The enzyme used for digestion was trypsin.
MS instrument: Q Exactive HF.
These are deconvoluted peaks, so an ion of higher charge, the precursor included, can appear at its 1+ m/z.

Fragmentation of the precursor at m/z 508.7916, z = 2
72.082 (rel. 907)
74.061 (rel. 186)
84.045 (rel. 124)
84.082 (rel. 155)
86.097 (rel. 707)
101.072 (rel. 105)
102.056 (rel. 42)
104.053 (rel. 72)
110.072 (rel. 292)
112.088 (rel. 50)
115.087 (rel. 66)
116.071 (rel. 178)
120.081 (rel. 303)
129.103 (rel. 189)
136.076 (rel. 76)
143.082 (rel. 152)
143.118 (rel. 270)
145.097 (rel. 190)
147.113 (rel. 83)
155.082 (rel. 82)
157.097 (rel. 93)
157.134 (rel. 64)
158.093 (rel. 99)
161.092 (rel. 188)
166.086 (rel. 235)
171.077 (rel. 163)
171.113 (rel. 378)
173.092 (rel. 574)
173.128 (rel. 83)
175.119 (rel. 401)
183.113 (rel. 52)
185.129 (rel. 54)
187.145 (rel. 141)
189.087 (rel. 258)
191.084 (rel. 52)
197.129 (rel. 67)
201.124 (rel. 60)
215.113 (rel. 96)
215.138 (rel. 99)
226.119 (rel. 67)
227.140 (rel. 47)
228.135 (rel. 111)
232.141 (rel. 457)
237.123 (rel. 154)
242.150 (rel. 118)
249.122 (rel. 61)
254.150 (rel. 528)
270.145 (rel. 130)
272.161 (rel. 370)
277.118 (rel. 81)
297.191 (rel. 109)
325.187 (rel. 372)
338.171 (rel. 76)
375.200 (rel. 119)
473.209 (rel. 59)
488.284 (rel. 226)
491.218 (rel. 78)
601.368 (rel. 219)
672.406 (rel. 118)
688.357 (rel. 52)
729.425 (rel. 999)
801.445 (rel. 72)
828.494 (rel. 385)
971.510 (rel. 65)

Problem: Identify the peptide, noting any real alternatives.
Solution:
* STVGALLAER: very high

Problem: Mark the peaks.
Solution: imm. V = 72.082, imm. T = 74.061, imm. E-H2O = 84.045, imm. L/I = 86.097, imm. E = 102.056, imm. R-NH3 = 112.088, y1-NH3 = 158.093, a2 = 161.092, b2-H2O = 171.077, y1 = 175.119, b2 = 189.087, internal-VGA = 228.135, internal-GAL = 242.150, b3-H2O = 270.145, y3 = 375.200, y4 = 488.284, y5 = 601.368, y6 = 672.406, y7 = 729.425, y8 = 828.494

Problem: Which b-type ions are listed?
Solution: b2.